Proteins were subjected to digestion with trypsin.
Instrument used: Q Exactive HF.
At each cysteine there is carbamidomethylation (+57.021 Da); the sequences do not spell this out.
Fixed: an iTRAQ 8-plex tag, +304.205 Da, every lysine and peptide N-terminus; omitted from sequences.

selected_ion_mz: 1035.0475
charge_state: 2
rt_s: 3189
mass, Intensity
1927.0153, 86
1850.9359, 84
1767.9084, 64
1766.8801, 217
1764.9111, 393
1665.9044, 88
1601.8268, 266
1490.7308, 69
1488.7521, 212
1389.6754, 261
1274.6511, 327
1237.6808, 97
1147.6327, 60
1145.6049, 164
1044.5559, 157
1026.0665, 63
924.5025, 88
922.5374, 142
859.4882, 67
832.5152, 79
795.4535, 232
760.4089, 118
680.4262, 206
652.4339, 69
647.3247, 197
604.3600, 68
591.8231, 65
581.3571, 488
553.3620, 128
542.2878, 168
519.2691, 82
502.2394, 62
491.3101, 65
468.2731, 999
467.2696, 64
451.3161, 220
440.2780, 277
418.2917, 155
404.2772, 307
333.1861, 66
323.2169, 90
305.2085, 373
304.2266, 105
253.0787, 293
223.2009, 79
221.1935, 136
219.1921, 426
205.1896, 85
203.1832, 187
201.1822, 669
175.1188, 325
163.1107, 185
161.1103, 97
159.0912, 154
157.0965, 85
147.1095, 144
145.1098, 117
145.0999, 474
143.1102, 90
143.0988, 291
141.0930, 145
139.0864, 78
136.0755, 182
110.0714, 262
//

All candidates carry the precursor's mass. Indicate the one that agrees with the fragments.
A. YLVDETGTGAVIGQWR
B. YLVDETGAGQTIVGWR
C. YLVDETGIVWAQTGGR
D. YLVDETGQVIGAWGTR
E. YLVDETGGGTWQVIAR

D, peptide YLVDETGQVIGAWGTR. Series b and y, matched ions: 12 for A, 13 for B, 12 for C, 17 for D and 12 for E.

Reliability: 99%
Explained peaks: imm Y at 136.0755; imm W at 159.0912; y1 at 175.1188; y3 at 333.1861; a1 at 440.2780; b1 at 468.2731; y4-NH3 at 502.2394; y4 at 519.2691; a2 at 553.3620; b2 at 581.3571; y6 at 647.3247; a3 at 652.4339; b3 at 680.4262; y7 at 760.4089; b4 at 795.4535; y8 at 859.4882; b5 at 924.5025; y10 at 1044.5559; y11 at 1145.6049; y12 at 1274.6511; y13 at 1389.6754; y14 at 1488.7521; y15 at 1601.8268